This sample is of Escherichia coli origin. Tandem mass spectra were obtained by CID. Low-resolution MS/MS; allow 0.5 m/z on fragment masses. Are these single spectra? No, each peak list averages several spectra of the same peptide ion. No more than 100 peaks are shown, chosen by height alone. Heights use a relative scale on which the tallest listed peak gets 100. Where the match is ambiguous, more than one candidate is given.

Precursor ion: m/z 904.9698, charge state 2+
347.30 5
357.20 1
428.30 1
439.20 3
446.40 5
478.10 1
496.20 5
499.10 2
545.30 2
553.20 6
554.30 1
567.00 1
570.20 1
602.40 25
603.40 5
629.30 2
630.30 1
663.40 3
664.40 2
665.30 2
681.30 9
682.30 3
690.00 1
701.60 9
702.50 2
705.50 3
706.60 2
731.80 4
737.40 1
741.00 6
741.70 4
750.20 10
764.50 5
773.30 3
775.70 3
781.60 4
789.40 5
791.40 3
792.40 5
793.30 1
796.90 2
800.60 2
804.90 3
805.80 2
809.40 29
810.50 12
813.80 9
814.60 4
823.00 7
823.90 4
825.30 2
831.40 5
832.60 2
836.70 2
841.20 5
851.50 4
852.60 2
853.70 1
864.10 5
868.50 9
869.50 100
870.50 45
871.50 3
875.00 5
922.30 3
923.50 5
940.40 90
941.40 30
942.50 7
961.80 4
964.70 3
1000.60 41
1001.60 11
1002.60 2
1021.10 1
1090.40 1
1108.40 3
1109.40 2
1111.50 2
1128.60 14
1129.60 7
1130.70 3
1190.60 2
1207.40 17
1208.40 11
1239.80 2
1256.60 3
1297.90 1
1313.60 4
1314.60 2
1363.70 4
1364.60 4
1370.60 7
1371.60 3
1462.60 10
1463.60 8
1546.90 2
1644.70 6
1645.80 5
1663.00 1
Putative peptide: Q[Gln->pyro-Glu]AQQGGQQMPAVGVVTVK, probability 99%
Calculated mass: 1807.9251 Da | Backbone bonds with an ion: 12 of 17 | Protein: Multidrug efflux pump subunit AcrA (acrA, P0AE06) | Position in protein: 29-46 | Taxon: Escherichia coli | Order not shown by the fragments: Q1-A2, P10-A11, G13-V14, T16-K18
Fragment ions:
- y3+, 347.30
- y4+, 446.40
- y6+, 602.40
- y7+, 701.60
- y9+, 869.50
- y10+, 1000.60
- y11+, 1128.60
- y15++, 750.20
- y16++, 813.80
- b4+, 439.20
- b5+, 496.20
- b6+, 553.20
- b7+, 681.30
- b8+, 809.40
- b9+, 940.40
- b11+, 1108.40
- b12+, 1207.40
- b14+, 1363.70
- b15+, 1462.60
- y9-H2O+, 851.50
- b7-H2O+, 663.40
- b8-H2O+, 791.40
- b8-NH3+, 792.40
- b9-H2O+, 922.30
- b12-NH3+, 1190.60
- b6+ iso1, 554.30
- y6+ iso1, 603.40
- b7+ iso1, 682.30
- y7+ iso1, 702.50
- b8-NH3+ iso1, 793.30
- b8+ iso1, 810.50
- y9+ iso1, 870.50
- b9+ iso1, 941.40
- y10+ iso1, 1001.60
- b11+ iso1, 1109.40
- y11+ iso1, 1129.60
- b12+ iso1, 1208.40
- b14+ iso1, 1364.60
- b15+ iso1, 1463.60